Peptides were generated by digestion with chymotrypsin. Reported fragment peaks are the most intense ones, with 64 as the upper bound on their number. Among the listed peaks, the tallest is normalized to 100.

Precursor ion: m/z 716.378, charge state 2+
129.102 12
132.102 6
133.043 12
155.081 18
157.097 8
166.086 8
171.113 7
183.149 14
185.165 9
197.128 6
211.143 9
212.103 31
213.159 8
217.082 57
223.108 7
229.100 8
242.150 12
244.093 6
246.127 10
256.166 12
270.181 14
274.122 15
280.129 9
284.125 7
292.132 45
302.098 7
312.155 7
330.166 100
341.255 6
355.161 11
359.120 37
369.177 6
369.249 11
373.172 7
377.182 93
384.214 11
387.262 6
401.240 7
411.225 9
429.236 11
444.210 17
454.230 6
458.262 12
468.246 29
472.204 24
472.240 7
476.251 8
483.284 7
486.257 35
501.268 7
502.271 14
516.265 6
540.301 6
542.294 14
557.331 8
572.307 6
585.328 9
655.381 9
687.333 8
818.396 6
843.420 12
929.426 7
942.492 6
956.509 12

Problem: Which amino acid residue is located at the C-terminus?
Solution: Phenylalanine, symbol F.

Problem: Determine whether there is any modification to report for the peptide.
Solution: Nope.

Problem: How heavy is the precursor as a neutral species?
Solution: 1430.741 Da, which is the difference m/z − 1.00728 multiplied by 2.

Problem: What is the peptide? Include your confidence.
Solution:
- DSVKAADGVIVPGGF - firm, 99%

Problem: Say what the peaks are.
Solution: 166.086 -> y1, 223.108 -> y2, 280.129 -> y3, 284.125 -> b3-H2O, 377.182 -> y4, 476.251 -> y5, 501.268 -> b5, 572.307 -> b6, 687.333 -> b7, 843.420 -> b9, 956.509 -> b10

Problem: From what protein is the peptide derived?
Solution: CTP synthase (ctps-1, A0A8S4QD99), residues 386 to 400.

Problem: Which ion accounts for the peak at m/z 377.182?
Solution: You are looking at y4 at m/z 377.182, which corresponds to the last 4 residues (PGGF), charge 1+.

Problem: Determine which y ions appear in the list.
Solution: y1, y2, y3, y4 and y5.

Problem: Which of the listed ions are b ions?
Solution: b5, b6, b7, b9 and b10.